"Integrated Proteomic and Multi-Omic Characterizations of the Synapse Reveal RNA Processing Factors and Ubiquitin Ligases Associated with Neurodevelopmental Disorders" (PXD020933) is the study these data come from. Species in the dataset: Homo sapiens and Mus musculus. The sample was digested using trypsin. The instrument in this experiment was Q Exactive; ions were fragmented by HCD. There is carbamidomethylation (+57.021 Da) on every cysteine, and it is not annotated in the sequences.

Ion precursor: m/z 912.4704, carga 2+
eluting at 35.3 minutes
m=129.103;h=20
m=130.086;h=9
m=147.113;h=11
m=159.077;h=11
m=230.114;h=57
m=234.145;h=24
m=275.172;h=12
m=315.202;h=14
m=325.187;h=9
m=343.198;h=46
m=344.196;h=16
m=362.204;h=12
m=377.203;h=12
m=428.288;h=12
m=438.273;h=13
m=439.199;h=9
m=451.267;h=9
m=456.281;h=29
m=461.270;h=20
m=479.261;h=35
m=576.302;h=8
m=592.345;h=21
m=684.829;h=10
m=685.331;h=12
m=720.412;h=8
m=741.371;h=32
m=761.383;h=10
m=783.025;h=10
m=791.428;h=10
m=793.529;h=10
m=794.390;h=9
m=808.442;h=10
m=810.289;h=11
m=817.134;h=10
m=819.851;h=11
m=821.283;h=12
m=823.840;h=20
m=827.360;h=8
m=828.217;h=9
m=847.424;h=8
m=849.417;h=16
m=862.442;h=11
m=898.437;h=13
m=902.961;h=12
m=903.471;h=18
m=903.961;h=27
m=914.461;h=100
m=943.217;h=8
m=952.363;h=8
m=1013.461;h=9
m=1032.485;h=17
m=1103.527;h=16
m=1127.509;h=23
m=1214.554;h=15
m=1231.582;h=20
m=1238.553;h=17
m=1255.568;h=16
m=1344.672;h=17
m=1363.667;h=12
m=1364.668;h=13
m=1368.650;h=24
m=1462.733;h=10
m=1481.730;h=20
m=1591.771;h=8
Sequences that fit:
- SAALLLQNDHNADVQSK (99%)
Intensity explained: 51%; Bonds covered: 14 of 16; Observed mass: 1822.926 Da
Peak assignments:
129.103 → y1-H2O
130.086 → y1-NH3
147.113 → y1
159.077 → b2
230.114 → b3
234.145 → y2
315.202 → a4
325.187 → b4-H2O
343.198 → b4
344.196 → y3-H2O
362.204 → y3
428.288 → a5
438.273 → b5-H2O
456.281 → b5
461.270 → y4
576.302 → y5
684.829 → y12 2+
685.331 → y12 2+ iso1
741.371 → y13 2+
761.383 → y7
898.437 → y8
903.961 → p-NH3 2+
1013.461 → y9
1127.509 → y10
1255.568 → y11
1363.667 → b13
1364.668 → b13 iso1
1368.650 → y12
1462.733 → b14
1481.730 → y13